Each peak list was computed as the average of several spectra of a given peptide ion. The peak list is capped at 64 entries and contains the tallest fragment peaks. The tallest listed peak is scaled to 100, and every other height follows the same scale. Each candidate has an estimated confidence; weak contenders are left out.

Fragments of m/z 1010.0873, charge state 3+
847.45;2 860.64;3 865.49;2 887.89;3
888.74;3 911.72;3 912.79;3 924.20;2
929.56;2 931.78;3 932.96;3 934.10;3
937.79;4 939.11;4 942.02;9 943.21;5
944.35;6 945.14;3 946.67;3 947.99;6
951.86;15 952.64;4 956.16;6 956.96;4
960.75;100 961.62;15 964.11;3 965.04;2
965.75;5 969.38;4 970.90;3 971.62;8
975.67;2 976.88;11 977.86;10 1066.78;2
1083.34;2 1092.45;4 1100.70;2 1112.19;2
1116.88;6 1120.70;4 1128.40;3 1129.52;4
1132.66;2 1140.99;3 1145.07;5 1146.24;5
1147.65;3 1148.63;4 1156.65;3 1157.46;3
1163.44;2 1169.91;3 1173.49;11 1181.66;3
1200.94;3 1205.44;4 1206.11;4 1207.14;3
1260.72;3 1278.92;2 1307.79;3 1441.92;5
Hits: {"GNQNDSTNDSIYNTSSNNSS[+79.9663]NTLEMLK": "15%", "GNQNDSTNDSIYNTSSNNS[+79.9663]SNTLEMLK": "15%", "GNQNDSTNDSIYNTSSNNSSNT[+79.9663]LEMLK": "10%", "GNQNDSTNDSIYNTSS[+79.9663]NNSSNTLEMLK": "5%", "another sequence or form": "55%"}
Positional isomers that this scan does not fully resolve.
Fragment matches under the best match: y16++ at 942.02

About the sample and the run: Organism(s): Plasmodium falciparum. Fragmentation mode: CID. Expect fragment mass errors of up to 0.5 m/z.